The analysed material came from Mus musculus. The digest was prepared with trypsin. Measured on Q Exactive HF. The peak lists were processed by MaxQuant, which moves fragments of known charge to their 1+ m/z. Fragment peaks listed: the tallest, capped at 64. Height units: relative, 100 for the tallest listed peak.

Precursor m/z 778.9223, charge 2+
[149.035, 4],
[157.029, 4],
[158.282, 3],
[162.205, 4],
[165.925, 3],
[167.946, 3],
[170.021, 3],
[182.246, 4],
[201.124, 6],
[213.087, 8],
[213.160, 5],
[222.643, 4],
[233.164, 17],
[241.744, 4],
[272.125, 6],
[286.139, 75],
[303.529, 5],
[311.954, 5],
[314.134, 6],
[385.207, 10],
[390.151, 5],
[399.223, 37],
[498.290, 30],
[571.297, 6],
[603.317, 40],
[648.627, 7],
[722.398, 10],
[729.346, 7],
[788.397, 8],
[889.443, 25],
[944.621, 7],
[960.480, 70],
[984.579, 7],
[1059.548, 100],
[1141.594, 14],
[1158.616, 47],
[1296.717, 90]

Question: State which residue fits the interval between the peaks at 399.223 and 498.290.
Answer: The gap equals 99.067 and corresponds to valine (V), which has a residue mass of 99.068.

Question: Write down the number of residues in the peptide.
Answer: 15 residues in total.

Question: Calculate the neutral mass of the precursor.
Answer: Result 1555.830 Da; calc: (m/z − 1.00728) × 2.

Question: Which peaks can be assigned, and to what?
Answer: 213.16 = LV internal, 286.14 = b3, 399.22 = b4, 498.29 = b5, 571.30 = y11-NH3++, 603.32 = y5, 788.40 = y7, 889.44 = y8, 960.48 = y9, 1059.55 = y10, 1141.59 = y11-NH3, 1158.62 = y11

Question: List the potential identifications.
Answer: GDILVVATGQPEMVK (prob. 0.99)